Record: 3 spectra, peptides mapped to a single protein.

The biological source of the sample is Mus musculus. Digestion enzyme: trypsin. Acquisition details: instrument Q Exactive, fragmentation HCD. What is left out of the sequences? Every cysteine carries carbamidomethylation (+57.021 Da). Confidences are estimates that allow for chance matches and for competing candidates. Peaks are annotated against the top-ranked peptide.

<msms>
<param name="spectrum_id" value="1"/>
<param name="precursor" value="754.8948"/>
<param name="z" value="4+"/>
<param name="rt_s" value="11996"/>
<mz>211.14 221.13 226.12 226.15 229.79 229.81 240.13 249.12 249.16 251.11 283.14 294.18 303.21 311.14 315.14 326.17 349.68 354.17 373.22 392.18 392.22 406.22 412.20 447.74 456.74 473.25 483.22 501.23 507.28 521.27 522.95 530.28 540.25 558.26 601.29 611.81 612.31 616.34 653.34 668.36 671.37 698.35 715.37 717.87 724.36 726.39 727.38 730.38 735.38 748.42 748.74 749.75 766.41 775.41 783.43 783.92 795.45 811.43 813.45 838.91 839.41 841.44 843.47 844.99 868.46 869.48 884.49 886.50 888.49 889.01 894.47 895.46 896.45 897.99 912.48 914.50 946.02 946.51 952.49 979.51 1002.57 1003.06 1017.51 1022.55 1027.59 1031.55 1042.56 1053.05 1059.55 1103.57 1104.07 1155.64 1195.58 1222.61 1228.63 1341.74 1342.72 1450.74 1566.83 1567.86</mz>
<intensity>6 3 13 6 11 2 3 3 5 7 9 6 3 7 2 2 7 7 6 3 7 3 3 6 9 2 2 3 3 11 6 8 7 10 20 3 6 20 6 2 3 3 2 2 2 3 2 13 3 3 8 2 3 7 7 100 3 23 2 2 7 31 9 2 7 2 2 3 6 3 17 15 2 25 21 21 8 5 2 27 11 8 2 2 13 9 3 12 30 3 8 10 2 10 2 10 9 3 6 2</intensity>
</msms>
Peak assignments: y13²⁺ (783.92), y14²⁺ (841.44), b9 (1059.55), y16²⁺ (979.51), y15²⁺ (897.99), b7 (811.43), b8 (912.48), y8 (914.50), b5 (601.29), y5 (616.34), b8-H2O (894.47), b8-NH3 (895.46), y9 (1027.59), y6 (730.38), PQ internal (226.12), y17²⁺ (1053.05), b9-H2O²⁺ (521.27), y11 (1341.74), y10 (1155.64), b10 (1222.61), FY-CO internal (283.14), b8²⁺ (456.74), y7 (843.47), a9 (1031.55), b9²⁺ (530.28), y18²⁺ isotope (1104.07), b6²⁺ (349.68), a7 (783.43), FY internal (311.14), y13-NH3²⁺ (775.41), PL internal (211.14), b8-H2O²⁺ (447.74), y13 (1566.83), y16³⁺ (653.34), y13³⁺ (522.95), TF internal (249.12), y18²⁺ (1103.57), y2 (303.21), b6 (698.35), b10²⁺ (611.81), TF-CO internal (221.13), b12 (1450.74), YLD internal (392.18), b7²⁺ (406.22), PQW internal (412.20), y12-H2O²⁺ (726.39), y11²⁺ (671.37), QW internal (315.14), LDP internal (326.17), b11²⁺ (668.36)
Suggested sequence: SDRIEPLTFYLDPQWQLALNPSERK
Probability: 99%

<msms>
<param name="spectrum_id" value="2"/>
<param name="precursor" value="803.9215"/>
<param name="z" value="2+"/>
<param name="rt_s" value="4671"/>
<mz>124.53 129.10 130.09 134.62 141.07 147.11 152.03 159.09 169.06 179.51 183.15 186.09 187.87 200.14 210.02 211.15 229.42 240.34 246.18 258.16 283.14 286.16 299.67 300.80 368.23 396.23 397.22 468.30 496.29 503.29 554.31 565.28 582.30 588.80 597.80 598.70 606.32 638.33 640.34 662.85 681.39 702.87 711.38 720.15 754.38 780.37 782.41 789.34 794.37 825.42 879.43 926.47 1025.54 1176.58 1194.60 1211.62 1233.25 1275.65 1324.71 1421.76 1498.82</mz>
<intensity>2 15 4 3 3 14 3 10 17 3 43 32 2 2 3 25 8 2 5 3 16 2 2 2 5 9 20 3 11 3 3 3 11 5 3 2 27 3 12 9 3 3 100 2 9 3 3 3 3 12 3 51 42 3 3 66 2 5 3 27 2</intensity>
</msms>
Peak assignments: y12²⁺ (711.38), y10 (1211.62), y8 (926.47), PI-CO internal (183.15), y9 (1025.54), b2 (186.09), y10²⁺ (606.32), y12 (1421.76), PI internal (211.15), PIW internal (397.22), b2-NH3 (169.06), b3 (283.14), y1-H2O (129.10), y1 (147.11), y7 (825.42), y5 (640.34), PIWV internal (496.29), b5 (582.30), immonium W (159.09), y6 (754.38), y11²⁺ (662.85), b4 (396.23), y2 (246.18), a4 (368.23), y1-NH3 (130.09), y10-NH3 (1194.60), y4 (503.29), y12-NH3²⁺ (702.87), a5 (554.31), y10-NH3²⁺ (597.80), b7 (782.41), WV-CO internal (258.16), y11 (1324.71), b5-NH3 (565.28), WV internal (286.16)
Suggested sequence: GQPIWVTANHQEVK
Probability: 99%

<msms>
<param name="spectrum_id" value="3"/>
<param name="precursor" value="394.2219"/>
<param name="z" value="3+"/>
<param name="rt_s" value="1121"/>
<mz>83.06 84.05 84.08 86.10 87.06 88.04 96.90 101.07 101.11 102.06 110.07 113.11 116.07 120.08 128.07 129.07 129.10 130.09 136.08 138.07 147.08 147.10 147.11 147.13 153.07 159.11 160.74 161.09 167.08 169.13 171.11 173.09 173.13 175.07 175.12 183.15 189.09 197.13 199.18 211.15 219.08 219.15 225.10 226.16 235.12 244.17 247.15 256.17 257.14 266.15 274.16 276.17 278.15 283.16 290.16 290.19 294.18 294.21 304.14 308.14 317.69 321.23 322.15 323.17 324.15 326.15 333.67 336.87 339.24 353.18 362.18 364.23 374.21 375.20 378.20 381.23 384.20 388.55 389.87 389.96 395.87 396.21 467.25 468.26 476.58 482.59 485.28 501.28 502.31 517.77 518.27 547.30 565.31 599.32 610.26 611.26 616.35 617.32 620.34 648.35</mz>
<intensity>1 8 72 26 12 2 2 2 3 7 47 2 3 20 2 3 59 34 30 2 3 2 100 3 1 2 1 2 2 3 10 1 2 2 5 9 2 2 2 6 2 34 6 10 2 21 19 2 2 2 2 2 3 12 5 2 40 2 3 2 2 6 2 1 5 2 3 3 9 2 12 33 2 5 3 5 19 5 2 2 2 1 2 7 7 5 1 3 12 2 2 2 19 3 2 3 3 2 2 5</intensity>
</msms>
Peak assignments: y1 (147.11), immonium K-NH3 (84.08), y1-H2O (129.10), immonium H (110.07), y1-NH3 (130.09), immonium Y (136.08), immonium L/I (86.10), y2 (244.17), y5 (565.31), y5²⁺ (283.16), immonium N (87.06), b4 (502.31), b2 (226.16), b3 (339.24), PI-CO internal (183.15), y4 (468.26), SH internal (225.10), PI internal (211.15), b3-H2O (321.23), y3 (381.23), p-NH3³⁺ (388.55), b5-NH3 (599.32), b5 (616.35), a1 (101.11), PSH-H2O internal (304.14), PSH internal (322.15), y5-H2O²⁺ (274.16), y9-NH3²⁺ (518.27), b9²⁺ (517.77), HP internal (235.12), y5-H2O (547.30), PIY internal (374.21), b4-NH3 (485.28)
Suggested sequence: KPIYNPSHPK
Probability: 99%

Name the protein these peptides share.
Ectonucleotide pyrophosphatase/phosphodiesterase family member 1 (Enpp1, P06802).

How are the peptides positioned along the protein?
GQPIWVTANHQEVK (285-298), SDRIEPLTFYLDPQWQLALNPSERK (486-510), KPIYNPSHPK (579-588).

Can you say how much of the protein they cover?
covered=49; length=906 residues; coverage=5%